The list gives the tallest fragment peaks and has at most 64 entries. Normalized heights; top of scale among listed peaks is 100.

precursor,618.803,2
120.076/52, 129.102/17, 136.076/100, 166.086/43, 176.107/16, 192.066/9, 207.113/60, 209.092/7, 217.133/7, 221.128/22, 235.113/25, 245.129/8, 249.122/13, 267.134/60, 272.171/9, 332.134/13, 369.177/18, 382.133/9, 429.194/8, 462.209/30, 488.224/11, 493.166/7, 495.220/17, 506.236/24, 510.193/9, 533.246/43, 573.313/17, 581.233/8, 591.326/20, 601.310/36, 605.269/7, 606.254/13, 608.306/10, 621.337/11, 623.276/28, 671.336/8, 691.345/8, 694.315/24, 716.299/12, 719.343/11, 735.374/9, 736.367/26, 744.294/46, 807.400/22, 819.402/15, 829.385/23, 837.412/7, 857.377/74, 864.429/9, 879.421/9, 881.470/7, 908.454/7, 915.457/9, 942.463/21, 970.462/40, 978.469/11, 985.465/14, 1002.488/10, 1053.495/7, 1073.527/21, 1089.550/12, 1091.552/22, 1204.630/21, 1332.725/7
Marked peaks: 166.09 -> y1 | 267.13 -> y2 | 1002.49 -> y8 | 1073.53 -> y9 | 744.29 -> b6 | 857.38 -> b7 | 429.19 -> b7^2+ | 970.46 -> b8 | 249.12 -> y2-H2O | 985.47 -> y8-NH3 | 1053.50 -> b9-H2O | 207.11 -> a2 | 716.30 -> a6 | 829.39 -> a7 | 942.46 -> a8 | 382.13 -> internal DEH | 495.22 -> internal DEHL | 510.19 -> internal QDEH | 136.08 -> Imm-Y
Candidates, best first:
  YAQDEHLITF (confidence 99%)
Formula: C57H81N13O18 | Matched intensity: 45% | Bond coverage: 6 of 9 | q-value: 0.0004 | Residues whose order the peaks leave open: Q3-H6

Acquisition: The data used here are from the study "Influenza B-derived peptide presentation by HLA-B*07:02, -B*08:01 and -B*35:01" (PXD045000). Sampled organism(s): Homo sapiens. Conditions of this sample: strain: C1R.B*35:01; material: B-lymphoblastoid cells; genotype: transfected with HLA-B*35:01; treatment: uninfected; extract: HLA class I peptides immunopurified with W6/32 antibody; fraction: pool 5. Digestion enzyme: none used. Spectra were acquired on Q Exactive.